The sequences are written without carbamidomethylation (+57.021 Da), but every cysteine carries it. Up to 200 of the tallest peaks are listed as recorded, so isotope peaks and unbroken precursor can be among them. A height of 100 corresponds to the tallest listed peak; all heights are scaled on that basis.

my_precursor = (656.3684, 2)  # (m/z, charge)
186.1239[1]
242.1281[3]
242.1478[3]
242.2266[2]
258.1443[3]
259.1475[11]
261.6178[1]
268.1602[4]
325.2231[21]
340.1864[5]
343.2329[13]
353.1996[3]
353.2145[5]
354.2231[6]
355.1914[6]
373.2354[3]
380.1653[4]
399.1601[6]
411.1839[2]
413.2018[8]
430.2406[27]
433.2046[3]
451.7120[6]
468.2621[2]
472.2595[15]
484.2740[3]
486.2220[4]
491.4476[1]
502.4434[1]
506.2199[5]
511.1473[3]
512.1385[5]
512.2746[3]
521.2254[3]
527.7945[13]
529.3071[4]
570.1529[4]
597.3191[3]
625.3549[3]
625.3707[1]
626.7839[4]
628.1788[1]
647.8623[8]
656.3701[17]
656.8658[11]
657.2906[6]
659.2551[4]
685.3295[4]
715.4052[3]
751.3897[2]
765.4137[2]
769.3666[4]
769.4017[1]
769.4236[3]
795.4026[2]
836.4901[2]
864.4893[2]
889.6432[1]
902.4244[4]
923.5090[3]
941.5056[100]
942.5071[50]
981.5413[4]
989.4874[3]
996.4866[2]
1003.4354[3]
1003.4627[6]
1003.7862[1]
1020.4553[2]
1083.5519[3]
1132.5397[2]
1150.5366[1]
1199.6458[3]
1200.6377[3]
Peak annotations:
ion	m/z
y8+	941.5056
y8+ iso1	942.5071
y3+	430.2406
y9++	527.7945
int(PESV)	413.2018
int(GSIP)	355.1914
b4-H2O+	353.2145
y4+	529.3071
b3+	258.1443
b6+	597.3191
y6+	715.4052
y4-NH3+	512.2746
b8-H2O+	765.4137
Top hit: LGSIPESVVPWK
Probability correct: 0.90
Modified residues: none | Chemical formula: C62H98N14O17 | Calculated mass: 1310.7234 Da | Bonds covered: 5 of 11 | Source protein: Vacuolar protein sorting-associated protein 30 (VPS30, Q02948) | Protein positions: 343-354 | Organism: Saccharomyces cerevisiae | Precursor neutral mass: 1310.722 Da

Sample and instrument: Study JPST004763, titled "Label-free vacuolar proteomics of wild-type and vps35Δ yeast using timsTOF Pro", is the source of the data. Sample origin: Saccharomyces cerevisiae. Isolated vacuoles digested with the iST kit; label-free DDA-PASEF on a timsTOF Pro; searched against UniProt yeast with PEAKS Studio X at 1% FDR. Sample conditions: strain: BY4741; material: isolated vacuoles; genotype: wild type; time: stationary phase. Protein digestion was performed with trypsin. Recorded on timsTOF Pro.